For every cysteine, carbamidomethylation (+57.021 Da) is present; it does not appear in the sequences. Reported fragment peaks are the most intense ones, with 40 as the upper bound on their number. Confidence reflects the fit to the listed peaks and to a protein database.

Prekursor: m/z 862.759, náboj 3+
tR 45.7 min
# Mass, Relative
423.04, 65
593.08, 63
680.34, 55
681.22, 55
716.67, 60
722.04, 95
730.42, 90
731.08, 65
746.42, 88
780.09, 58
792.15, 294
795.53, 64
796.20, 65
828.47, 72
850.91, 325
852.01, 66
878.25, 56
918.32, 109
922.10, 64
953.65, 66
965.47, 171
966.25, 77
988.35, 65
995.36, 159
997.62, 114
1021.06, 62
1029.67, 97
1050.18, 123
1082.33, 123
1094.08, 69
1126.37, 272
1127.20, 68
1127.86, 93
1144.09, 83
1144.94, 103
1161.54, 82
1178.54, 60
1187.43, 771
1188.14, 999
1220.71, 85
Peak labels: y3 +FEK at 423.04, y5 +GI at 593.08, y6 +S at 680.34, y9 +EDA at 995.36, y10 +M at 1126.37, y16++ at 878.25, y17++ +S at 922.10, y18++ +S at 965.47, y19++ +Q at 1029.67, y21++ +TQ at 1144.09, y22++ +S at 1187.43, y22+++ at 792.15, b14++ at 731.08, b15++ +M at 796.20, b19++ at 997.62, b21++ +GI at 1082.33, b23++ +FE at 1220.71, y22-H2O++ at 1178.54, b14-H2O++ at 722.04, b9 or b17++ at 918.32, y10 isotope at 1127.20
Peptide call: LVSTQQSSSSVDKIMEDASGIFEK 99%
PTMs: none | Backbone bonds with an ion: 12 of 23 | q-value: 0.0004 | From protein: Amino acid ABC transporter substrate-binding protein (PAAT family) (C8U37_101158, A0A2T5IR90) | Position in protein: 146-169 | Neutral mass: 2585.255 Da | Residues the ladder does not order: L1-V2, T4-Q5, S9-I14, E16-A18, G20-I21, F22-E23

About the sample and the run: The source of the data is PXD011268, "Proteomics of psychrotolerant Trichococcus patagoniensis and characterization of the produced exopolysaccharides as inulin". Sample: Trichococcus patagoniensis. Sample conditions: strain: DSM 18806T; material: cells; treatment: growth at 30 °C; extract: French press lysate, in-gel tryptic digest; fraction: gel slice c. Cleavage enzyme: trypsin. Data were collected with CID fragmentation on LTQ Orbitrap. Fragment m/z values are accurate only to about 0.5.